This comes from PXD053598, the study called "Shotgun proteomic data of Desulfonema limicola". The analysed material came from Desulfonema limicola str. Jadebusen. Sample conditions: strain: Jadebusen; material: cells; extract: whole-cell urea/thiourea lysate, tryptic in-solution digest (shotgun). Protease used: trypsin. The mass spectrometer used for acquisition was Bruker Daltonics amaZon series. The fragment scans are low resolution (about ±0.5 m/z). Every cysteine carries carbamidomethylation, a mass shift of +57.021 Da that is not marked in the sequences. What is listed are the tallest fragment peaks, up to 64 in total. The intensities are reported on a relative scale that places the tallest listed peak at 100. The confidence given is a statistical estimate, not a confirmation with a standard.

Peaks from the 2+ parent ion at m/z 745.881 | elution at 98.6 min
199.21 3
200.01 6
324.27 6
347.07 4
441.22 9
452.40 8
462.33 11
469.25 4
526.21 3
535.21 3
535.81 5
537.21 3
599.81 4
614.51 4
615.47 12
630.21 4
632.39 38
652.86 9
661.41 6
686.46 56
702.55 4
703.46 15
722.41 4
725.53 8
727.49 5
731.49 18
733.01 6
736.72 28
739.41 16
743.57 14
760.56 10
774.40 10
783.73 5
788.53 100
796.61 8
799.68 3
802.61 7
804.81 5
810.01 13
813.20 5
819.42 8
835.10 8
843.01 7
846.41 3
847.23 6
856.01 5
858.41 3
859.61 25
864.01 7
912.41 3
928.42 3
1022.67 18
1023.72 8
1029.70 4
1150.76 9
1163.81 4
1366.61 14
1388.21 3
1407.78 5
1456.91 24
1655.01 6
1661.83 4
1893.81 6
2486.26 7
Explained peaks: 462.33 [y4] | 731.49 [y7 +PAT] | 788.53 [y8 +G] | 859.61 [y9 +A] | 1022.67 [y10 +Y] | 1150.76 [y12 +GA] | 469.25 [b5] | 632.39 [b6 +Y] | 703.46 [b7 +A] | 760.56 [b8 +G] | 1029.70 [b11 +PAT] | 324.27 [b3-NH3] | 452.40 [b5-NH3] | 614.51 [b6-H2O] | 615.47 [b6-NH3] | 686.46 [b7-NH3] | 743.57 [b8-NH3] | 736.72 [precursor-H2O++] | 1023.72 [y10 13C]
Shortlist:
- NILGAYAGPATDVTK	99%
Modifications: none
Calculated monoisotopic mass: 1489.7777 Da
Intensity explained: 58%
Backbone bonds with an ion: 6 of 14
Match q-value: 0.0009
From protein: OmpA-like domain-containing protein (dnl_55640, A0A975BDG0)
Residues: 140-154
Protein's organism: Desulfonema limicola
Stretches of unproven order: N1-L3, G4-A5, P9-T11, D12-K15